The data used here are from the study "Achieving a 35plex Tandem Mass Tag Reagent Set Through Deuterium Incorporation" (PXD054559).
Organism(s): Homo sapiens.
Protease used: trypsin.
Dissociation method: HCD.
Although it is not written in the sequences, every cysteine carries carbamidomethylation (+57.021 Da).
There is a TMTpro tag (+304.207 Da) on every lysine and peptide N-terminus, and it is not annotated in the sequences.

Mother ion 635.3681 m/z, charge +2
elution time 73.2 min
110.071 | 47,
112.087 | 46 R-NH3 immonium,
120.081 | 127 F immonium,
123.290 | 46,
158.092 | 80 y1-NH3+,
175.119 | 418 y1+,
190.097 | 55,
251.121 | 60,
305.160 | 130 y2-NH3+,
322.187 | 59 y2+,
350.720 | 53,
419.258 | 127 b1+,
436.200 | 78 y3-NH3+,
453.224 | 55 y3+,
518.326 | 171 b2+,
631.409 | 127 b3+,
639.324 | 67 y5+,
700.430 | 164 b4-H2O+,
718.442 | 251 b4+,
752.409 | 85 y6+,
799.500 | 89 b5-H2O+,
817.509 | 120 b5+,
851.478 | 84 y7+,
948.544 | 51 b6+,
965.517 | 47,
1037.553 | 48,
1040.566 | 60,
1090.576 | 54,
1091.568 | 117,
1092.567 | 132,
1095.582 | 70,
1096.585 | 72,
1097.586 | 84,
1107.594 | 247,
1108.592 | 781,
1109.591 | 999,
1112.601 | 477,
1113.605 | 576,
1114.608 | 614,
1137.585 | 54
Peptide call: NVLSVMFR (firm)
Modified residues: only the fixed ones
Elemental formula: C51[13C]7H97N13[15N]2O14S
Matched intensity: 33%
Cleavages seen: 7 of 7
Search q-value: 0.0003
Measured neutral mass: 1268.722 Da